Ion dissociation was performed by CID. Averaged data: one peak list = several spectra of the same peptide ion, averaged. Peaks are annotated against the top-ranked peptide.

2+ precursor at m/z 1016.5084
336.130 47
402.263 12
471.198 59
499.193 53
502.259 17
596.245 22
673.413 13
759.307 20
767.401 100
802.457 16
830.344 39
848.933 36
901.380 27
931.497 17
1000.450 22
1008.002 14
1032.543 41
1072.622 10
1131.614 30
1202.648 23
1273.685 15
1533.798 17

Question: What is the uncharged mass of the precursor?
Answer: Computed: 2031.002 Da. Method: (m/z − 1.00728) × 2.

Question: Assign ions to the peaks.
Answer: y15²⁺ 767.40 | a4 471.20 | b4 499.19 | b3 336.13 | y10 1032.54 | b7 830.34 | y16²⁺ 848.93 | y11 1131.61 | b8 901.38 | y12 1202.65 | b5 596.25 | b9 1000.45 | b6 759.31 | y9 931.50 | y15 1533.80 | internal PYAAV 502.26 | y8 802.46 | y13 1273.69 | y7 673.41 | y4 402.26

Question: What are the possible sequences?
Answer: MGFYPYAAVTEESAIAALK
How sure: 99%
Next best: -

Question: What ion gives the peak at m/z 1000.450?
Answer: The peak at m/z 1000.450 comes from b9, that is, the first 9 residues (MGFYPYAAV), charge 1+.

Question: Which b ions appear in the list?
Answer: b3, b4, b5, b6, b7, b8 and b9.